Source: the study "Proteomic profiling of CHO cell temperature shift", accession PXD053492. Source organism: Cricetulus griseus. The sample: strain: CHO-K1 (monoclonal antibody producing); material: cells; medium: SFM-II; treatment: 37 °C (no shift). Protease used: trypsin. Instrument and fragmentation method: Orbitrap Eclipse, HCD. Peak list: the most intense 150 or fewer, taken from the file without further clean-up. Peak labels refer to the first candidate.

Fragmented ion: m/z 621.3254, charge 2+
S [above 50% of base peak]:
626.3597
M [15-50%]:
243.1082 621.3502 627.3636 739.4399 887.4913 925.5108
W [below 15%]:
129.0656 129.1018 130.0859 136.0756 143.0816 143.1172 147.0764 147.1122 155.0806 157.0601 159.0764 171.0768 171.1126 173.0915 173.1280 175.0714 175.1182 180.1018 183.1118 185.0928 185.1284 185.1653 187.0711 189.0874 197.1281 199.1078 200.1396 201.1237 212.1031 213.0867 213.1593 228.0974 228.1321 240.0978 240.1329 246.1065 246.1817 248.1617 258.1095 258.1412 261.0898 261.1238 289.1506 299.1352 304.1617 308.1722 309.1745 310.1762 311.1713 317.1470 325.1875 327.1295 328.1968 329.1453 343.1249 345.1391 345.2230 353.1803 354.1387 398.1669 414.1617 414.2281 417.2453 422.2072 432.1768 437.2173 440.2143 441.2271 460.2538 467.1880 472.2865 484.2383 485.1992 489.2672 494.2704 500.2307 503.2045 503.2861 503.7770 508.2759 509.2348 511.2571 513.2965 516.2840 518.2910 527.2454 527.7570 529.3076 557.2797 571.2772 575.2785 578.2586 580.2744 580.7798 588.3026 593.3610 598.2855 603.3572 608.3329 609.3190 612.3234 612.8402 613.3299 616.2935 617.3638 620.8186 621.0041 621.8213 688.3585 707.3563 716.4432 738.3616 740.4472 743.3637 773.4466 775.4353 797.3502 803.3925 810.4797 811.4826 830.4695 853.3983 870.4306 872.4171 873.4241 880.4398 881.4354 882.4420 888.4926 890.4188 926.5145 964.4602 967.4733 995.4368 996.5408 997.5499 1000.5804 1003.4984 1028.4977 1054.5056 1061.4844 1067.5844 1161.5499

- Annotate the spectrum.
  175.1182,y1
472.2865,y4
529.3076,y5
626.3597,y6
739.4399,y7
810.4797,y8
925.5108,y9
996.5408,y10
1067.5844,y11
175.0714,b2
246.1065,b3
317.1470,b4
432.1768,b5
503.2045,b6
616.2935,b7
157.0601,b2-H2O
228.0974,b3-H2O
299.1352,b4-H2O
414.1617,b5-H2O
485.1992,b6-H2O
598.2855,b7-H2O
147.0764,a2
289.1506,a4
612.3234,p-H2O²⁺
143.0816,internal-AA
155.0806,internal-PG
159.0764,internal-SA
173.1280,internal-IS-CO
183.1118,internal-IS-H2O
185.1284,internal-AL
187.0711,internal-AD
201.1237,internal-IS
258.1095,internal-AAD
329.1453,internal-AADA
345.1391,internal-SAAD
627.3636,y6 13C
740.4472,y7 13C
811.4826,y8 13C
926.5145,y9 13C
997.5499,y10 13C

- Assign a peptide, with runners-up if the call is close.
    SSAADALPGPISR | 0.99
Probable second peptide in the scan: AGNLGGGVVTIER (2+, m/z 621.84): b2 129.0656, b3 243.1082, y2 304.1617, y3 417.2453, y4 518.2910, y5 617.3638, y7 773.4466, y8 830.4695, y9 887.4913, y10 1000.5804